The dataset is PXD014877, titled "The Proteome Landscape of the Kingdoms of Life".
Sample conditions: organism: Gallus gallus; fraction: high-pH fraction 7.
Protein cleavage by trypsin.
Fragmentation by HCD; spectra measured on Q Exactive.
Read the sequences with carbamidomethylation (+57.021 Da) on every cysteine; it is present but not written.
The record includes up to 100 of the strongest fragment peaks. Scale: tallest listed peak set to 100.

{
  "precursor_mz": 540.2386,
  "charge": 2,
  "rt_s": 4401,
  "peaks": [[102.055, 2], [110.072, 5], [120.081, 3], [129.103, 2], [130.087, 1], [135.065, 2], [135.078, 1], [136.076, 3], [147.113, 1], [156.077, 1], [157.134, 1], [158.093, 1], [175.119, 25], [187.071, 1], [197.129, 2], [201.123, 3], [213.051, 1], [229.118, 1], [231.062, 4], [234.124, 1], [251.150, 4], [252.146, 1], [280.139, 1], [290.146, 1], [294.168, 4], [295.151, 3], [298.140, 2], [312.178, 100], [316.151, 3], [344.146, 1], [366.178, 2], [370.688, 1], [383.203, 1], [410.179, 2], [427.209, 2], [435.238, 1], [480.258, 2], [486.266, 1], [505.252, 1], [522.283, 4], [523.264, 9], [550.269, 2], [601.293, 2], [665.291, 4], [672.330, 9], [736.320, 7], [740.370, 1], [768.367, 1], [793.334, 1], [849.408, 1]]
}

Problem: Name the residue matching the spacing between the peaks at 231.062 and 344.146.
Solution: The gap is 113.084, which matches leucine or isoleucine (L/I), residue mass 113.084.

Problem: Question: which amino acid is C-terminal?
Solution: That is arginine (R).

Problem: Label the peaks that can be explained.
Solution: y1 +R = 175.119; y3 +IM[+15.9949] = 435.238; y4 +D = 550.269; y5 +D = 665.291; y6 +A = 736.320; y7 +L = 849.408; b2 +DN[+0.9840] = 231.062; b3 +L = 344.146; y1-NH3 = 158.093; y4-CH4SO = 486.266; y5-CH4SO = 601.293; y6-CH4SO = 672.330; b2-H2O = 213.051; a3 = 316.151

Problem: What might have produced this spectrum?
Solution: DN[+0.9840]LADDIM[+15.9949]R
Conf.: 98%
Runners-up: none in contention

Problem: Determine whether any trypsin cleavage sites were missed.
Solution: No.

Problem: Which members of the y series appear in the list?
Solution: y1, y3, y4, y5, y6 and y7.